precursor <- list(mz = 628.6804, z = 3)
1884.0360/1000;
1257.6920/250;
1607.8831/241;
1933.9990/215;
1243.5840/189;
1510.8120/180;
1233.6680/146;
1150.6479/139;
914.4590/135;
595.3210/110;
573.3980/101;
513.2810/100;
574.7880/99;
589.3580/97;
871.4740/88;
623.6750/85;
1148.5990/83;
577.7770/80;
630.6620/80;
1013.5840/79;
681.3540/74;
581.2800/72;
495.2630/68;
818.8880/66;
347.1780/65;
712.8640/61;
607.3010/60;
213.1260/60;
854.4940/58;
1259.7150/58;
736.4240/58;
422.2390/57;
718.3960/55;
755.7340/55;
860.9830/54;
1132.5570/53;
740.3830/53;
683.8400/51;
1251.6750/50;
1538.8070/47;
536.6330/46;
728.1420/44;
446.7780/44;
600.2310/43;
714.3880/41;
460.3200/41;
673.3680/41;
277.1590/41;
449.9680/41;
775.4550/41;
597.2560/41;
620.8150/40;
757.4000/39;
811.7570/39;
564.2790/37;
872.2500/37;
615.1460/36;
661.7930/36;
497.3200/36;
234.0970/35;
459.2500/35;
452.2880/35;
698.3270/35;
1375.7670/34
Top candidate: YIDKITHYNYLILSK, probability 99%
Mods: none
Formula: C90H138N20O24
Calculated monoisotopic mass: 1883.0193 Da
Mass error: +0.0 ppm
Share of listed intensity explained: 39%
Backbone bonds with an ion: 8 of 14
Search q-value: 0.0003
Measured neutral mass: 1883.019 Da
Peak annotations: 460.3200: y4; 573.3980: y5; 1013.5840: y8; 1150.6479: y9; 1251.6750: y10; 1607.8831: y13; 536.6330: y13(3+); 860.9830: y14(2+); 277.1590: b2; 871.4740: b7; 574.7880: b9(2+); 712.8640: b11(2+); 1233.6680: y10-18; 1884.0360: precursor

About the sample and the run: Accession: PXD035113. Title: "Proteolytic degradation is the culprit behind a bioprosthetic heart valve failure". The sample originates from Homo sapiens. Cleaved with trypsin. Instrument of acquisition: maXis.